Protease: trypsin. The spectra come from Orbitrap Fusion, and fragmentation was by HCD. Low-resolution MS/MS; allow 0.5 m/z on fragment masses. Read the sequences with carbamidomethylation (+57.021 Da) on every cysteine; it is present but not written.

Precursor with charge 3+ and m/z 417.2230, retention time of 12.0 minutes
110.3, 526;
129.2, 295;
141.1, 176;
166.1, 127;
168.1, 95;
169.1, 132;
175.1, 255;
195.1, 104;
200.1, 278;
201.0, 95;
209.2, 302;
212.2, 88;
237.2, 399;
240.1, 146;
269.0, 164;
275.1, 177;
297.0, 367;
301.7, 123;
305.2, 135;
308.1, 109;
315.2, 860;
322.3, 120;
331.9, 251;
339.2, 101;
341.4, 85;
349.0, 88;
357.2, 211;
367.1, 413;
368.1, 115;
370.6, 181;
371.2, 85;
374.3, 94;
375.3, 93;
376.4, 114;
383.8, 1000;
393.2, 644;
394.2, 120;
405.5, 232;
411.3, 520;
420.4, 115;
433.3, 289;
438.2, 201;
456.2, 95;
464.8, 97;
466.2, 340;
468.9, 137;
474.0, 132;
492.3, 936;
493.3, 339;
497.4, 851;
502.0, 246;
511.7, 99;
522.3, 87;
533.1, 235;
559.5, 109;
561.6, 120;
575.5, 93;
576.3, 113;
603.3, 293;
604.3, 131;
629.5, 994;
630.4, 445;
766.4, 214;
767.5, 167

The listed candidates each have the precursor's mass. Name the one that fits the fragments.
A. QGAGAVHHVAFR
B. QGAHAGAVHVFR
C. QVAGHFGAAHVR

A fits best.

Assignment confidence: 0.99
Peak labels: 175.1 = y1 | 322.3 = y2 | 393.2 = y3 | 492.3 = y4 | 629.5 = y5 | 315.2 = y5^2 | 766.4 = y6 | 383.8 = y6^2 | 433.3 = y7^2 | 468.9 = y8^2 | 497.4 = y9^2 | 533.1 = y10^2 | 464.8 = b10^2 | 305.2 = y2-NH3 | 168.1 = b2-H2O | 169.1 = b2-NH3 | 240.1 = b3-NH3 | 603.3 = b7-H2O | 420.4 = b9-H2O^2 | 357.2 = a5 | 411.3 = p-H2O^3 | 394.2 = y3+i | 493.3 = y4+i | 604.3 = b7-H2O+i | 630.4 = y5+i